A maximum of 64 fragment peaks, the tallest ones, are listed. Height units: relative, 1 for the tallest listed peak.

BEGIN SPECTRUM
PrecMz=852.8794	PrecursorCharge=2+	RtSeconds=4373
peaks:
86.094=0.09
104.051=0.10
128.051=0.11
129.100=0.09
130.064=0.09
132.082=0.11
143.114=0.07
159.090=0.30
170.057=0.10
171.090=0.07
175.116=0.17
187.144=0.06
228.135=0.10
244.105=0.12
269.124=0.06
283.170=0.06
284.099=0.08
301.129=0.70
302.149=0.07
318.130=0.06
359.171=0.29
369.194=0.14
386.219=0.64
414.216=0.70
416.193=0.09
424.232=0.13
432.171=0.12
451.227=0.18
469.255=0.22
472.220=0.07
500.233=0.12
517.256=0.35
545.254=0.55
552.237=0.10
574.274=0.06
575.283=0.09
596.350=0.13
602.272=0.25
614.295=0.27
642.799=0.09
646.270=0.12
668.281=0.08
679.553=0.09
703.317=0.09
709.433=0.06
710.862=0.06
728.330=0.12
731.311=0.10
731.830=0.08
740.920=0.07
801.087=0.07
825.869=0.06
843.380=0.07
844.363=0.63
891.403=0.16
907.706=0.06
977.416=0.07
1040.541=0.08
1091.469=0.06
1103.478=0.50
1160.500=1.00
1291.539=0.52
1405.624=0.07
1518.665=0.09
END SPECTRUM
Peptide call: WGGLMGPDYNYFER [99%]
Mods: none
Error: +2.4 ppm
Backbone bonds with an ion: 11 of 13
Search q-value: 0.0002
Precursor neutral mass: 1703.744 Da
Order not shown by the fragments: P7-D8, F12-E13
Labelled peaks: L/I immonium 86.094, M immonium 104.051, W immonium 159.090, y(1) 175.116, int(GGL) 228.135, b(2) 244.105, b(3) 301.129, int(GGLM) 359.171, a(4) 386.219, b(4) 414.216, y(3) 451.227, a(5) 517.256, b(5) 545.254, y(8)^2 552.237, b(6) 602.272, y(4) 614.295, y(10)^2 646.270, y(5) 728.330, parent-NH3^2 844.363, y(6) 891.403, b(9) 977.416, b(10) 1091.469, y(8) 1103.478, y(9) 1160.500, y(10) 1291.539, y(13) 1518.665

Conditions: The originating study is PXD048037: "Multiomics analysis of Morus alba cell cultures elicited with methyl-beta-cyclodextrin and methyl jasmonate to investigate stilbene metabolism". Species of origin: Morus alba. Sample conditions: material: suspension culture cells; extract: total protein, phenol extraction, tryptic digest. Protein digestion was performed with trypsin. Measured on 6550 iFunnel Q-TOF LC/MS (CID).